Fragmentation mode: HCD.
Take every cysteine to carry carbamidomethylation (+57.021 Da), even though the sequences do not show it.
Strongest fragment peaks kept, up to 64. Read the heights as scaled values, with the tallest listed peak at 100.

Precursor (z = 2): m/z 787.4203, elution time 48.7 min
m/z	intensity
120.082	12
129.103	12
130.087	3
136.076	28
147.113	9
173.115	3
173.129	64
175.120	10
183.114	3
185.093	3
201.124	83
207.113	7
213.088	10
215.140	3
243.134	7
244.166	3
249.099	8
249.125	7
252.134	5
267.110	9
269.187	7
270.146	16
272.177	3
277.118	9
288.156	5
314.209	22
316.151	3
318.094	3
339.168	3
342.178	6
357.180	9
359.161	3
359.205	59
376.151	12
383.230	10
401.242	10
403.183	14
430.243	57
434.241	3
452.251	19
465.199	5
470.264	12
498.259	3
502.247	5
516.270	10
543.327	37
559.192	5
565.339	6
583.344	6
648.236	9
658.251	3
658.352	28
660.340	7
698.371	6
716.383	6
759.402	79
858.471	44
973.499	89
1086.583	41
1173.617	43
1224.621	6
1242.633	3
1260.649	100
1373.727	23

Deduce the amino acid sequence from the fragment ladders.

Precursor m/z 787.4203, charge 2+, neutral mass 1572.826 Da.

y ladder from the C-terminus, baseline water + proton = 19.018:
y1 175.120: +156.102 = R
y3 359.205: +184.085 = maybe P + S; order not shown
y4 430.243: +71.038 = A
y5 543.327: +113.084 = L/I
y6 658.352: +115.025 = D
y7 759.402: +101.050 = T
y8 858.471: +99.069 = V
y9 973.499: +115.028 = D
y10 1086.583: +113.084 = L/I
y11 1173.617: +87.034 = S
y12 1260.649: +87.032 = S
y13 1373.727: +113.078 = L/I
From the last y ion to the intact peptide (MH+): 200.11 = maybe L/I + S, or T + V; order not shown

The b series is read from the N-terminus and starts from a proton (1.007):
b2 201.124: +200.117 = maybe L/I + S, or T + V; order not shown
b3 314.209: +113.085 = L/I
b4 401.242: +87.033 = S
b(n) 716.383: +315.141 = maybe E + W; order not shown

Result: [gap 200.117]LSSLDVTDLA[gap 184.085]R, incomplete where a mass is shown. Mass does not tell L from I, so L stands for either.

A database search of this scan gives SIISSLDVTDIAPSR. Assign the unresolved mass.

SI weighs 200.116, for the gap of 200.117.
PS weighs 184.085, for the gap of 184.085.
Whole peptide: calculated 1572.836 Da, measured 1572.826.

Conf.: 90%
Peaks accounted for: 175.12 -> y_1 +R; 359.21 -> y_3 +PS; 430.24 -> y_4 +A; 543.33 -> y_5 +I; 658.35 -> y_6 +D; 759.40 -> y_7 +T; 858.47 -> y_8 +V; 973.50 -> y_9 +D; 1086.58 -> y_10 +L; 1173.62 -> y_11 +S; 1260.65 -> y_12 +S; 1373.73 -> y_13 +I; 201.12 -> b_2 +SI; 314.21 -> b_3 +I; 401.24 -> b_4 +S; 716.38 -> b_7 +SLD; 342.18 -> y_3-NH3; 1242.63 -> y_12-H2O; 183.11 -> b_2-H2O; 383.23 -> b_4-H2O; 470.26 -> b_5-H2O; 583.34 -> b_6-H2O; 698.37 -> b_7-H2O; 173.13 -> a_2; 185.09 -> int PS; 270.15 -> int ISS-H2O; 288.16 -> int ISS; 316.15 -> int SLD; 403.18 -> int SSLD